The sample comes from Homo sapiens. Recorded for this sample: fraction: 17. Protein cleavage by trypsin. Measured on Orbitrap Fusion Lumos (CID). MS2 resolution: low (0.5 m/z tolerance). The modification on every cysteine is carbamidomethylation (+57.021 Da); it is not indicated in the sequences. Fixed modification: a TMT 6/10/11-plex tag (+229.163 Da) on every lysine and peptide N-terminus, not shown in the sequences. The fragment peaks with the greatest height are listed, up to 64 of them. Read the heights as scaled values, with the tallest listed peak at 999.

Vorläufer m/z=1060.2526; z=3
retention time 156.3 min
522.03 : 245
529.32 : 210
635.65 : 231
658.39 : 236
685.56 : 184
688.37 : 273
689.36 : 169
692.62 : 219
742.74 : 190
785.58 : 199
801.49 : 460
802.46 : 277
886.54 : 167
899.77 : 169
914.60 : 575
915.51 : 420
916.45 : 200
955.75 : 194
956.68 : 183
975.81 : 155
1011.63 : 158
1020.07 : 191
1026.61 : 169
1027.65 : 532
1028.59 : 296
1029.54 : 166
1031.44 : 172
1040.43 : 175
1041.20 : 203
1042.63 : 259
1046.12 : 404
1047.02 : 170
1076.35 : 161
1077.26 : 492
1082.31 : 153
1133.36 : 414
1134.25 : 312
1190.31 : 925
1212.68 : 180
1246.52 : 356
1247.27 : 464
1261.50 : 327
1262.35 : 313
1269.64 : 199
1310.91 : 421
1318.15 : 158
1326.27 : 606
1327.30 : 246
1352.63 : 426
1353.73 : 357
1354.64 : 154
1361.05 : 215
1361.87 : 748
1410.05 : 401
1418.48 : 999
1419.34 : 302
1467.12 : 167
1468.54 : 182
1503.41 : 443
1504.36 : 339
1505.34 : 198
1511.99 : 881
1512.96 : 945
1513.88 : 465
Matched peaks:
  529.32 y5+
  658.39 y6+
  886.54 y8+
  1042.63 y9+
  522.03 y9++
  685.56 y12++
  955.75 y16++
  1133.36 y19++
  1246.52 y21++
  1361.05 y23++
  688.37 b4+
  801.49 b5+
  914.60 b6+
  1027.65 b7+
  1269.64 b9+
  1261.50 b19++
  802.46 b5+ 13C
  915.51 b6+ 13C
  1028.59 b7+ 13C
Likeliest peptide: DNTQLLINQLWQLPTERVEEAIVAR
Confidence: almost certain
Runners-up: n/a
PTMs: only the fixed ones
Formula: C138[13C]4H233N38[15N]O43
Theoretical neutral mass: 3177.7349 Da
Cleavages seen: 11 of 24
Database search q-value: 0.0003
Observed mass: 3177.736 Da